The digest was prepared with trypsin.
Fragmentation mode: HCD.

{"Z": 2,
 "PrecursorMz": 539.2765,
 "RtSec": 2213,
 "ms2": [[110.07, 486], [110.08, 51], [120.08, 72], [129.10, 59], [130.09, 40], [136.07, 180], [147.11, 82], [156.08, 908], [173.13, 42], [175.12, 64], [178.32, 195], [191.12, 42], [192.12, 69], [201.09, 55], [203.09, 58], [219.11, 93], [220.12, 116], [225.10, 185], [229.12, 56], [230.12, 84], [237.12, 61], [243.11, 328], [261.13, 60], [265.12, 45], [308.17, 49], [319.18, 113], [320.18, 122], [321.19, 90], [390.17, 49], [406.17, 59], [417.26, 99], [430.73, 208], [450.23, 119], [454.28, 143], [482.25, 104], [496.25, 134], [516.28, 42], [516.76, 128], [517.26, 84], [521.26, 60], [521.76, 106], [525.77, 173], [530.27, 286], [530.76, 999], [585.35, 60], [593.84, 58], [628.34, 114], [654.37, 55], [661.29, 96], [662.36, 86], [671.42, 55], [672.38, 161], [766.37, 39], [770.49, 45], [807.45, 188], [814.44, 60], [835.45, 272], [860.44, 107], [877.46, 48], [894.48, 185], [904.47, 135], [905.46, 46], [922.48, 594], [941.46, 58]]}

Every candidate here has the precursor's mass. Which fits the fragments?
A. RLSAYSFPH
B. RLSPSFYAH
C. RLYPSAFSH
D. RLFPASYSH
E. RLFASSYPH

RLFPASYSH (D). Matched b and y fragment ions: 2 for A, 3 for B, 4 for C, 9 for D and 5 for E.

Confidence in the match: secure
Assigned peaks:
m/z 156.08: y1
m/z 243.11: y2
m/z 406.17: y3
m/z 661.29: y6
m/z 417.26: b3
m/z 585.35: b5
m/z 672.38: b6
m/z 835.45: b7
m/z 922.48: b8
m/z 225.10: y2-H2O
m/z 654.37: b6-H2O
m/z 904.47: b8-H2O
m/z 905.46: b8-NH3
m/z 807.45: a7
m/z 894.48: a8
m/z 530.27: p-H2O^2+
m/z 530.76: p-NH3^2+
m/z 110.07: imm H
m/z 120.08: imm F
m/z 136.07: imm Y